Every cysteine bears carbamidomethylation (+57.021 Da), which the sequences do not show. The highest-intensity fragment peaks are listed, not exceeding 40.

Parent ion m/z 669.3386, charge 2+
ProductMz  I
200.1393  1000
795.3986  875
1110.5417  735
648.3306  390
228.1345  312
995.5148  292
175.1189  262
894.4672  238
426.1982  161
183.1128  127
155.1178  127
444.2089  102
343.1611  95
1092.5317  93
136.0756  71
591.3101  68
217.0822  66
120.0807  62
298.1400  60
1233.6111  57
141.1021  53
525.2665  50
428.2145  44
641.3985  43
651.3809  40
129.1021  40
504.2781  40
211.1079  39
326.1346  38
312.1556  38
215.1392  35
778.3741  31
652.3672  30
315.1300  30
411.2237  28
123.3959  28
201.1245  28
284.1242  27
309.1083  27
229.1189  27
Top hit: NIDTVFGSTLDR
Chance of being right: 99%
Mods: none
Elemental formula: C57H92N16O21
Monoisotopic mass: 1336.6623 Da
Matched intensity: 87%
Bond coverage: 8 of 11
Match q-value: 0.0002
Stretches of unproven order: N1-I2, T9-D11
Annotation:
| m/z | ion |
|---|---|
| 120.0807 | imm(F) |
| 175.1189 | y1 |
| 183.1128 | internal-TV-H2O |
| 200.1393 | a2 |
| 201.1245 | internal-TV |
| 211.1079 | b2-NH3 |
| 215.1392 | internal-TL |
| 217.0822 | internal-DT |
| 228.1345 | b2 |
| 229.1189 | internal-ID |
| 326.1346 | b3-NH3 |
| 343.1611 | b3 |
| 426.1982 | b4-H2O |
| 444.2089 | b4 |
| 504.2781 | y4 |
| 525.2665 | b5-H2O |
| 591.3101 | y5 |
| 648.3306 | y6 |
| 778.3741 | y7-NH3 |
| 795.3986 | y7 |
| 894.4672 | y8 |
| 995.5148 | y9 |
| 1092.5317 | y10-H2O |
| 1110.5417 | y10 |

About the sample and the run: Peptides were generated by digestion with trypsin. Instrument and fragmentation method: Orbitrap Exploris 480, HCD.